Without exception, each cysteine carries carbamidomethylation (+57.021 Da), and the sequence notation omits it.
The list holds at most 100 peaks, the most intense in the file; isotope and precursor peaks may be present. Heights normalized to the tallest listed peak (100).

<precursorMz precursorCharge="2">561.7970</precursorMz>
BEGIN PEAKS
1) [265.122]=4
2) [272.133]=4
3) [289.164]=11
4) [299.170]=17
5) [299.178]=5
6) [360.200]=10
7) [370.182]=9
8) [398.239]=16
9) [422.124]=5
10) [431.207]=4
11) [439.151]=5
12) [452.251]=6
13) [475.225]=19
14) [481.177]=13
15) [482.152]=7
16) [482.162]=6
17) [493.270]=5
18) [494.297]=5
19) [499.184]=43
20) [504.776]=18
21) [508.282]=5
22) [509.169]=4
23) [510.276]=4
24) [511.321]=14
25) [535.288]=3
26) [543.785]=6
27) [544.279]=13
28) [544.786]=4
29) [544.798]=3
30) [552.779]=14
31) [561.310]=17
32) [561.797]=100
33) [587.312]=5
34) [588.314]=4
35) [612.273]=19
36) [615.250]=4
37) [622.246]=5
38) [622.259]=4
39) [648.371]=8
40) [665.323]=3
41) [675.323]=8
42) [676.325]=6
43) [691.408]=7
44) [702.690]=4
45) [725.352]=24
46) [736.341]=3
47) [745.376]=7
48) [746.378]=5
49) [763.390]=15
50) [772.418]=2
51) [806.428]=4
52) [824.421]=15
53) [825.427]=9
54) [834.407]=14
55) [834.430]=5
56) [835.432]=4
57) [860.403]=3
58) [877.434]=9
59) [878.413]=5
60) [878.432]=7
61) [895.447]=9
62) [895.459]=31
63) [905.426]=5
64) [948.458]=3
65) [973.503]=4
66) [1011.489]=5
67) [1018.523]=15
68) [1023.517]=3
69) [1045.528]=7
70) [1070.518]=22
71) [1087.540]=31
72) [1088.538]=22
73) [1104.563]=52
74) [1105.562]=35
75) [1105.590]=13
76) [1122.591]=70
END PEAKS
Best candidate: NLAVLLDANR, carrying an aluminium ion in place of three protons (+23.958 Da) at an undetermined site
Probability correct: 0.90
Runners-up: n/a
Protein: Tail fiber protein (A0A6M4B9N9)
Ion assignments: 272.13 y2-NH3, 289.16 y2, 299.17 b3, 360.20 y3, 398.24 b4, 481.18 y4-H2O, 482.16 y4-NH3, 494.30 b5-NH3, 499.18 y4, 504.78 y9++, 511.32 b5, 561.80 precursor++, 612.27 y5, 725.35 y6, 745.38 b7-H2O, 746.38 b7-H2O 13C, 763.39 b7, 824.42 y7, 825.43 y7 13C, 834.43 b8, 835.43 b8 13C, 877.43 y8-H2O, 878.43 y8-H2O 13C, 895.46 y8, 948.46 b9, 1122.59 precursor

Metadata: The sample was digested using trypsin. Acquisition instrument: timsTOF HT.